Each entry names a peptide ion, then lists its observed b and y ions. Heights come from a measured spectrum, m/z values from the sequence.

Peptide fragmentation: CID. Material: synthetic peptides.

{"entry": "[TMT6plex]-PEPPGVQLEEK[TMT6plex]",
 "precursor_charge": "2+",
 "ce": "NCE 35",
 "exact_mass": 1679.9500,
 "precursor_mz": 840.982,
 "peak_list": [[376.28, 9, "y(1)"], [456.27, 65, "b(2)"], [505.32, 12, "y(2)"], [553.32, 4, "b(3)"], [564.83, 2, "y(8)^2"], [613.35, 30, "y(9)^2"], [634.36, 6, "y(3)"], [707.39, 3, "b(5)"], [747.45, 7, "y(4)"], [806.46, 7, "b(6)"], [875.50, 6, "y(5)"], [934.52, 5, "b(7)"], [974.57, 3, "y(6)"], [1031.59, 13, "y(7)"], [1047.60, 4, "b(8)"], [1128.65, 12, "y(8)"], [1176.65, 9, "b(9)"], [1225.70, 100, "y(9)"], [1305.69, 8, "b(10)"], [1354.74, 2, "y(10)"]]}

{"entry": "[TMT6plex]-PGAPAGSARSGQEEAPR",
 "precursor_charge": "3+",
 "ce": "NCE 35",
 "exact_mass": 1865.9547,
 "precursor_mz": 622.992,
 "peak_list": [[175.12, 1, "y(1)"], [272.17, 10, "y(2)"], [343.21, 54, "y(3)"], [384.24, 15, "b(2)"], [455.28, 50, "b(3)"], [472.25, 47, "y(4)"], [497.79, 19, "b(9)^2"], [515.26, 3, "y(9)^2"], [541.30, 7, "b(10)^2"], [550.78, 7, "y(10)^2"], [552.33, 6, "b(4)"], [569.81, 4, "b(11)^2"], [594.29, 4, "y(11)^2"], [601.29, 15, "y(5)"], [633.84, 10, "b(12)^2"], [658.32, 3, "y(13)^2"], [680.39, 10, "b(6)"], [698.36, 63, "b(13)^2"], [706.85, 29, "y(14)^2"], [729.35, 4, "y(6)"], [742.37, 9, "y(15)^2"], [762.88, 100, "b(14)^2"], [767.42, 9, "b(7)"], [770.88, 21, "y(16)^2"], [786.37, 16, "y(7)"], [798.40, 46, "b(15)^2"], [838.46, 13, "b(8)"], [846.93, 26, "b(16)^2"], [873.41, 26, "y(8)"], [1395.72, 3, "b(13)"]]}

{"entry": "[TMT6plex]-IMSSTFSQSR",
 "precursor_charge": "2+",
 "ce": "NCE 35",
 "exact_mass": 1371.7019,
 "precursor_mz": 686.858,
 "peak_list": [[262.15, 2, "y(2)"], [312.66, 3, "y(5)^2"], [343.25, 49, "b(1)"], [390.21, 4, "y(3)"], [406.70, 1, "y(7)^2"], [450.21, 1, "y(8)^2"], [474.29, 36, "b(2)"], [477.24, 9, "y(4)"], [515.73, 3, "y(9)^2"], [561.33, 23, "b(3)"], [624.31, 12, "y(5)"], [648.36, 16, "b(4)"], [725.36, 12, "y(6)"], [749.41, 28, "b(5)"], [812.39, 18, "y(7)"], [896.47, 30, "b(6)"], [899.42, 49, "y(8)"], [983.51, 19, "b(7)"], [1030.46, 100, "y(9)"], [1111.57, 14, "b(8)"], [1198.60, 23, "b(9)"]]}

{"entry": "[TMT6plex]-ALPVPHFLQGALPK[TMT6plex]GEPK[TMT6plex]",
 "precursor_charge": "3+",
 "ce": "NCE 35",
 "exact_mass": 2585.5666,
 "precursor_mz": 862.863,
 "peak_list": [[301.21, 13, "b(1)"], [330.20, 1, "y(4)^2"], [376.28, 14, "y(1)"], [414.29, 45, "b(2)"], [422.77, 26, "b(6)^2"], [473.33, 63, "y(2)"], [496.30, 20, "b(7)^2"], [508.83, 3, "y(5)^2"], [511.34, 6, "b(3)"], [552.84, 8, "b(8)^2"], [557.36, 78, "y(6)^2"], [602.37, 2, "y(3)"], [610.41, 68, "b(4)"], [613.90, 19, "y(7)^2"], [616.87, 30, "b(9)^2"], [645.38, 41, "b(10)^2"], [649.42, 5, "y(8)^2"], [659.39, 24, "y(4)"], [677.93, 14, "y(9)^2"], [680.90, 53, "b(11)^2"], [707.47, 4, "b(5)"], [737.44, 53, "b(12)^2"], [741.96, 24, "y(10)^2"], [785.97, 8, "b(13)^2"], [798.50, 26, "y(11)^2"], [844.52, 45, "b(6)"], [872.03, 17, "y(12)^2"], [940.56, 7, "y(13)^2"], [964.60, 20, "b(14)^2"], [989.09, 62, "y(14)^2"], [991.59, 9, "b(7)"], [993.11, 7, "b(15)^2"], [1016.65, 8, "y(5)"], [1038.62, 6, "y(15)^2"], [1057.63, 92, "b(16)^2"], [1087.15, 62, "y(16)^2"], [1104.68, 7, "b(8)"], [1106.16, 9, "b(17)^2"], [1113.70, 100, "y(6)"], [1143.69, 25, "y(17)^2"], [1226.79, 17, "y(7)"], [1232.74, 8, "b(9)"], [1289.76, 3, "b(10)"], [1297.82, 3, "y(8)"], [1354.85, 19, "y(9)"], [1360.79, 8, "b(11)"], [1473.88, 20, "b(12)"], [1482.90, 5, "y(10)"], [1570.93, 3, "b(13)"], [1595.99, 4, "y(11)"], [1743.06, 1, "y(12)"]]}

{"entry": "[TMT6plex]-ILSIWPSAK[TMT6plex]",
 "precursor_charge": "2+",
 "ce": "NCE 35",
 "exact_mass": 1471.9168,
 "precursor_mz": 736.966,
 "peak_list": [[343.25, 20, "b(1)"], [376.28, 10, "y(1)"], [447.31, 5, "y(2)"], [456.34, 21, "b(2)"], [534.34, 5, "y(3)"], [543.37, 31, "b(3)"], [631.40, 100, "y(4)"], [656.45, 43, "b(4)"], [817.48, 67, "y(5)"], [842.53, 51, "b(5)"], [930.56, 13, "y(6)"], [939.59, 1, "b(6)"], [1017.59, 28, "y(7)"], [1026.62, 2, "b(7)"], [1097.66, 5, "b(8)"], [1130.68, 26, "y(8)"]]}

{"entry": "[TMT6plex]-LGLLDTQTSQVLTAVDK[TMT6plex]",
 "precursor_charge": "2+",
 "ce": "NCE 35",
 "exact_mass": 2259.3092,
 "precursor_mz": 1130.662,
 "peak_list": [[343.25, 5, "b(1)"], [376.28, 44, "y(1)"], [400.28, 12, "b(2)"], [491.30, 18, "y(2)"], [513.36, 26, "b(3)"], [590.37, 16, "y(3)"], [626.44, 21, "b(4)"], [661.41, 19, "y(4)"], [741.47, 100, "b(5)"], [760.43, 1, "y(12)^2"], [762.46, 31, "y(5)"], [842.52, 12, "b(6)"], [874.49, 3, "y(14)^2"], [875.54, 36, "y(6)"], [959.54, 3, "y(16)^2"], [970.58, 24, "b(7)"], [974.61, 20, "y(7)"], [1071.62, 17, "b(8)"], [1102.67, 10, "y(8)"], [1158.66, 7, "b(9)"], [1189.70, 17, "y(9)"], [1286.72, 21, "b(10)"], [1290.75, 21, "y(10)"], [1385.78, 33, "b(11)"], [1418.81, 9, "y(11)"], [1498.87, 21, "b(12)"], [1519.85, 63, "y(12)"], [1599.92, 11, "b(13)"], [1634.88, 16, "y(13)"], [1670.95, 6, "b(14)"], [1747.96, 9, "y(14)"], [1770.02, 12, "b(15)"], [1861.05, 2, "y(15)"], [1885.05, 32, "b(16)"], [1918.07, 6, "y(16)"]]}

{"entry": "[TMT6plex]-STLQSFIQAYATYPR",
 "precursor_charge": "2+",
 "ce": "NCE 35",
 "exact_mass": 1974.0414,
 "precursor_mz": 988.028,
 "peak_list": [[317.20, 12, "b(1)"], [418.25, 33, "b(2)"], [435.24, 9, "y(3)"], [485.24, 3, "y(8)^2"], [531.33, 38, "b(3)"], [536.28, 13, "y(4)"], [541.79, 1, "y(9)^2"], [607.32, 24, "y(5)"], [615.32, 3, "y(10)^2"], [658.84, 5, "y(11)^2"], [659.39, 71, "b(4)"], [722.86, 2, "y(12)^2"], [746.42, 47, "b(5)"], [770.38, 34, "y(6)"], [829.93, 3, "y(14)^2"], [841.42, 47, "y(7)"], [893.49, 71, "b(6)"], [969.48, 86, "y(8)"], [1006.58, 48, "b(7)"], [1082.56, 57, "y(9)"], [1134.64, 52, "b(8)"], [1205.67, 41, "b(9)"], [1229.63, 49, "y(10)"], [1316.66, 100, "y(11)"], [1368.74, 28, "b(10)"], [1439.77, 17, "b(11)"], [1444.72, 59, "y(12)"], [1540.82, 13, "b(12)"], [1557.81, 27, "y(13)"], [1658.85, 27, "y(14)"], [1703.88, 3, "b(13)"], [1800.94, 5, "b(14)"]]}

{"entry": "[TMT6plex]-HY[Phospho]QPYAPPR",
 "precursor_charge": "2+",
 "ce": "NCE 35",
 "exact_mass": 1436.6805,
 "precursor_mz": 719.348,
 "peak_list": [[272.17, 2, "y(2)"], [350.69, 7, "y(6)^2"], [367.23, 8, "b(1)"], [369.22, 74, "y(3)"], [440.26, 37, "y(4)"], [535.24, 4, "b(6)^2"], [603.32, 2, "y(5)"], [610.26, 8, "b(2)"], [632.29, 2, "b(8)^2"], [700.38, 24, "y(6)"], [738.32, 21, "b(3)"], [828.44, 7, "y(7)"], [998.43, 44, "b(5)"], [1069.47, 100, "b(6)"], [1071.47, 31, "y(8)"], [1166.52, 2, "b(7)"], [1263.58, 1, "b(8)"]]}

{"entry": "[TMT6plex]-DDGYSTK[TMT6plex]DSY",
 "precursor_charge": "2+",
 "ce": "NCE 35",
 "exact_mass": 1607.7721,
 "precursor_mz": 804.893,
 "peak_list": [[345.20, 6, "b(1)"], [460.22, 24, "b(2)"], [517.25, 2, "b(3)"], [613.33, 7, "b(7)^2"], [632.80, 1, "y(9)^2"], [670.84, 100, "b(8)^2"], [680.31, 7, "b(4)"], [714.36, 12, "b(9)^2"], [741.40, 4, "y(4)"], [767.34, 3, "b(5)"], [842.45, 3, "y(5)"], [929.48, 6, "y(6)"], [1092.54, 2, "y(7)"], [1149.56, 23, "y(8)"], [1264.59, 6, "y(9)"]]}

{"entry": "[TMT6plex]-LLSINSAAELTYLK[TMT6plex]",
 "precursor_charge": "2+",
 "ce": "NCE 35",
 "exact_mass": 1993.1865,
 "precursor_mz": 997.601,
 "peak_list": [[343.25, 17, "b(1)"], [376.28, 22, "y(1)"], [456.34, 23, "b(2)"], [489.36, 13, "y(2)"], [543.37, 31, "b(3)"], [652.42, 15, "y(3)"], [656.45, 17, "b(4)"], [669.88, 2, "y(10)^2"], [726.42, 2, "y(11)^2"], [753.47, 20, "y(4)"], [770.50, 18, "b(5)"], [826.48, 1, "y(13)^2"], [857.53, 9, "b(6)"], [866.55, 25, "y(5)"], [928.57, 16, "b(7)"], [999.60, 2, "b(8)"], [1066.63, 22, "y(7)"], [1128.65, 14, "b(9)"], [1137.67, 16, "y(8)"], [1224.70, 100, "y(9)"], [1241.73, 8, "b(10)"], [1338.75, 19, "y(10)"], [1342.78, 4, "b(11)"], [1451.83, 6, "y(11)"], [1505.84, 3, "b(12)"], [1538.86, 13, "y(12)"], [1618.93, 8, "b(13)"], [1651.95, 9, "y(13)"]]}

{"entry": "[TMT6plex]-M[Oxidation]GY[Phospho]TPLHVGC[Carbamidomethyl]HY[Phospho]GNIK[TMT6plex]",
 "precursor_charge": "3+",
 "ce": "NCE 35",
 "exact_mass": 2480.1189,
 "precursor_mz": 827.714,
 "peak_list": [[376.28, 24, "y(1)"], [377.21, 6, "b(1)"], [434.23, 2, "b(2)"], [489.36, 9, "y(2)"], [520.76, 11, "y(6)^2"], [563.25, 23, "b(7)^2"], [600.78, 5, "y(7)^2"], [603.40, 9, "y(3)"], [612.79, 12, "b(8)^2"], [629.29, 41, "y(8)^2"], [641.30, 7, "b(9)^2"], [660.42, 28, "y(4)"], [677.26, 8, "b(3)"], [678.82, 41, "y(9)^2"], [721.31, 9, "b(10)^2"], [747.35, 80, "y(10)^2"], [778.30, 14, "b(4)"], [789.84, 100, "b(11)^2"], [803.89, 13, "y(11)^2"], [852.42, 20, "y(12)^2"], [875.36, 2, "b(5)"], [903.45, 17, "y(5)"], [911.36, 11, "b(12)^2"], [939.87, 4, "b(13)^2"], [988.44, 30, "b(6)"], [996.89, 3, "b(14)^2"], [1024.46, 2, "y(14)^2"], [1040.51, 11, "y(6)"], [1053.43, 23, "b(15)^2"], [1125.50, 17, "b(7)"], [1200.54, 1, "y(7)"], [1224.57, 9, "b(8)"], [1257.56, 17, "y(8)"], [1356.63, 4, "y(9)"], [1441.62, 2, "b(10)"]]}

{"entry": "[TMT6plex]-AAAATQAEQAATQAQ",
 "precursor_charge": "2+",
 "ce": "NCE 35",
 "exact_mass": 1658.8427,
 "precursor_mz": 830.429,
 "peak_list": [[301.21, 8, "b(1)"], [346.17, 15, "y(3)"], [372.24, 15, "b(2)"], [443.28, 15, "b(3)"], [447.22, 31, "y(4)"], [514.32, 23, "b(4)"], [518.26, 23, "y(5)"], [589.29, 23, "y(6)"], [615.37, 15, "b(5)"], [717.35, 23, "y(7)"], [743.42, 38, "b(6)"], [814.46, 23, "b(7)"], [846.40, 8, "y(8)"], [917.43, 23, "y(9)"], [943.50, 54, "b(8)"], [1045.49, 8, "y(10)"], [1071.56, 62, "b(9)"], [1142.60, 69, "b(10)"], [1146.54, 8, "y(11)"], [1213.64, 100, "b(11)"], [1314.69, 54, "b(12)"], [1442.74, 31, "b(13)"]]}

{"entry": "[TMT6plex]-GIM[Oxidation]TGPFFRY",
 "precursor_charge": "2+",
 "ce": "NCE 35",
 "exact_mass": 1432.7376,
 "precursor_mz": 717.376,
 "peak_list": [[287.19, 24, "b(1)"], [338.18, 4, "y(2)"], [400.28, 35, "b(2)"], [485.25, 11, "y(3)"], [547.31, 15, "b(3)"], [626.84, 100, "b(9)^2"], [632.32, 2, "y(4)"], [648.36, 17, "b(4)"], [705.38, 28, "b(5)"], [729.37, 13, "y(5)"], [786.39, 46, "y(6)"], [887.44, 33, "y(7)"], [949.50, 43, "b(7)"], [1034.48, 24, "y(8)"], [1096.57, 17, "b(8)"], [1147.56, 7, "y(9)"]]}

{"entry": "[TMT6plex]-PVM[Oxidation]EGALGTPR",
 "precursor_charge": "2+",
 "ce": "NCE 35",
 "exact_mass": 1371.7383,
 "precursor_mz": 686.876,
 "peak_list": [[272.17, 25, "y(2)"], [327.22, 2, "b(1)"], [373.22, 7, "y(3)"], [400.72, 2, "y(8)^2"], [426.29, 44, "b(2)"], [430.24, 13, "y(4)"], [474.23, 1, "y(9)^2"], [523.77, 1, "y(10)^2"], [543.32, 14, "y(5)"], [573.33, 11, "b(3)"], [614.36, 7, "y(6)"], [671.38, 100, "y(7)"], [702.37, 29, "b(4)"], [759.39, 6, "b(5)"], [800.43, 26, "y(8)"], [830.43, 23, "b(6)"], [943.51, 31, "b(7)"], [947.46, 14, "y(9)"], [1000.53, 15, "b(8)"], [1046.53, 6, "y(10)"], [1101.58, 31, "b(9)"], [1198.63, 9, "b(10)"]]}